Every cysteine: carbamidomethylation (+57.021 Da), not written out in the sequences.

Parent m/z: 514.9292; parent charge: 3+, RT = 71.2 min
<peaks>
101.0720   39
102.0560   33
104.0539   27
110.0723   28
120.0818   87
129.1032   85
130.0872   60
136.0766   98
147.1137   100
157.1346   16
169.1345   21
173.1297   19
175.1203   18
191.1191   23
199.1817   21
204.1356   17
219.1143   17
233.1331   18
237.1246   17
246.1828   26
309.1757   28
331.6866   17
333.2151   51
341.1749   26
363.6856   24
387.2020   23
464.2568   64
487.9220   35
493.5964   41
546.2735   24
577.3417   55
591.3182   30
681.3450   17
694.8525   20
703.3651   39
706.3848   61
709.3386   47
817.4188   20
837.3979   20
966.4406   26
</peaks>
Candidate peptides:
  M(+15.99)LREYQELMSVK, confident, 99%
Chemical formula: C66H111N17O21S2; Calculated monoisotopic mass: 1541.7582 Da; Precursor mass error: +4.9 ppm; Cleavages seen: 8 of 11; Species: Homo sapiens; Measured neutral mass: 1541.766 Da
Matched peaks: 101.0720 Q immonium, 102.0560 E immonium, 104.0539 M immonium, 129.1032 y1-H2O, 130.0872 y1-NH3, 136.0766 Y immonium, 147.1137 y1, 233.1331 a2, 246.1828 y2, 333.2151 y3, 464.2568 y4, 493.5964 p-CH4SO^3+, 546.2735 b4, 577.3417 y5, 681.3450 a5, 706.3848 y6, 709.3386 b5, 817.4188 y7-NH3, 837.3979 b6, 966.4406 b7

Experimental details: Sampled organism(s): Homo sapiens. Conditions of this sample: material: saliva; clinical group: healthy; fraction: 5. Digested with trypsin. Note that fragmentation was by HCD.